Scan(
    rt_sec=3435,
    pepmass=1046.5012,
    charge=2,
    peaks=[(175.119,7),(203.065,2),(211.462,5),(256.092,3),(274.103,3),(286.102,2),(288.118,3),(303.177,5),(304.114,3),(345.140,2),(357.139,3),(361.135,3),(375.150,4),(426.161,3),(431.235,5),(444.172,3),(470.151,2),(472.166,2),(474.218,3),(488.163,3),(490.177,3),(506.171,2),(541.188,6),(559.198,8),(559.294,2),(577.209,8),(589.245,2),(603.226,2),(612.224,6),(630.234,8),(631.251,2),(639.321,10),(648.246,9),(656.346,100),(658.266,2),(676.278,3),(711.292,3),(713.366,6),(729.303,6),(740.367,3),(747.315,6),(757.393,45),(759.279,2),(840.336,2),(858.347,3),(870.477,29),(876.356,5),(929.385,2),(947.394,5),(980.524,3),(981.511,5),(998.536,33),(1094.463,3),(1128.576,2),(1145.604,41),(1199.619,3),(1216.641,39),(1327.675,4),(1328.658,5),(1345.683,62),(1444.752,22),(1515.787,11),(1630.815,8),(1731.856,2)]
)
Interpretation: ASDSTDAVEAFQLTPQQQR (99%)
PTMs: none
Formula: C87H138N26O34
Calculated mass: 2090.9869 Da
Precursor error: +0.5 ppm
Intensity explained: 89%
Taxon: Mus musculus
Stretches of unproven order: A1-D3
Explained peaks:
175.119 → y1
303.177 → y2
431.235 → y3
559.294 → y4
656.346 → y5
757.393 → y6
870.477 → y7
998.536 → y8
1145.604 → y9
1216.641 → y10
1345.683 → y11
1444.752 → y12
1515.787 → y13
1630.815 → y14
1731.856 → y15
274.103 → b3
361.135 → b4
577.209 → b6
648.246 → b7
747.315 → b8
876.356 → b9
947.394 → b10
1094.463 → b11
639.321 → y5-NH3
740.367 → y6-NH3
980.524 → y8-H2O
981.511 → y8-NH3
1128.576 → y9-NH3
1199.619 → y10-NH3
1327.675 → y11-H2O
1328.658 → y11-NH3
256.092 → b3-H2O
444.172 → b5-H2O
559.198 → b6-H2O
630.234 → b7-H2O
729.303 → b8-H2O
858.347 → b9-H2O
929.385 → b10-H2O
203.065 → int. SD
286.102 → int. DST-H2O
288.118 → int. TDA
304.114 → int. DST
375.150 → int. STDA

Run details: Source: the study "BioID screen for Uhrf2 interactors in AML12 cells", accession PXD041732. The sample is from Mus musculus. Cells lysed in BioID buffer; biotinylated proteins captured on streptavidin Dynabeads, washed, on-bead trypsin digestion overnight; peptides in 3% acetonitrile/0.1% formic acid analysed by LC-MS/MS on a Q Exactive HF. Recorded for this sample: strain: AML12; material: hepatocyte cell line cells; genotype: doxycycline-inducible Uhrf2-BioID; treatment: doxycycline + MG-132; dose: doxycycline 10 ug/ml, MG-132 5 uM; medium: DMEM, 10% FBS, 1% penicillin/streptomycin, 50 uM biotin; extract: streptavidin pull-down of biotinylated proteins. Protease for the digest: trypsin. Instrument = Q Exactive HF.